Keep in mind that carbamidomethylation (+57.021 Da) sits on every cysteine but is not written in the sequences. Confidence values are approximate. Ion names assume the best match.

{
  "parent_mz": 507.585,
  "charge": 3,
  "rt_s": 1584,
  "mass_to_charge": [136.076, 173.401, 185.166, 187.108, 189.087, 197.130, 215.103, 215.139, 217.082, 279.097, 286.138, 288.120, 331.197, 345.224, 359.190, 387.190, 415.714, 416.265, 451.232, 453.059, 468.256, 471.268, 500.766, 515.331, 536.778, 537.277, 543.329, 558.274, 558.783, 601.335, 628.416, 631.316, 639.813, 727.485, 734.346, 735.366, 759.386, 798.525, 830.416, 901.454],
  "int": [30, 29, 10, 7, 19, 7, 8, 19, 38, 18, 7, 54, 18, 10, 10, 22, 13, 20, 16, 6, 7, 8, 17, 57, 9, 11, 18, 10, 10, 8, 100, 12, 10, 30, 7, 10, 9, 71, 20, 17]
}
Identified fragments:
mz,ion
331.197,y3
468.256,y4
631.316,y5
759.386,y6
830.416,y7
415.714,y7++
901.454,y8
451.232,y8++
500.766,y9++
558.274,y10++
639.813,y11++
215.139,a2
286.138,DVA internal
136.076,immonium Y
Best hit: ELYDVAAQYHPSK (confidence 99%)
Molecular formula: C69H101N17O22
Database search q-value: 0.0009
Protein's organism: Ferrimicrobium acidiphilum
Order taken from the database: E1-L2, P11-K13

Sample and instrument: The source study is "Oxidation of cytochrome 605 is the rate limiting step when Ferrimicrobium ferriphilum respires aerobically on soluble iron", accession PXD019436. Species of origin: Ferrimicrobium acidiphilum DSM 19497. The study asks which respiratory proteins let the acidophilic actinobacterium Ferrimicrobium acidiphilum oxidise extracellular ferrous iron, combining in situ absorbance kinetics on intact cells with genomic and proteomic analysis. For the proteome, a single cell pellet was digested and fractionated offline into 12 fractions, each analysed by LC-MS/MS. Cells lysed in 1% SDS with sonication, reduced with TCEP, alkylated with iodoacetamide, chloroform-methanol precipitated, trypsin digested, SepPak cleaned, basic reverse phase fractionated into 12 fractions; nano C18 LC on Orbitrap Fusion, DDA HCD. Experimental condition: run type: fraction series; strain: DSM 19497; material: cells; fraction: basic reverse phase fraction 07. enzyme=trypsin. Acquisition details: instrument Orbitrap Fusion, fragmentation HCD.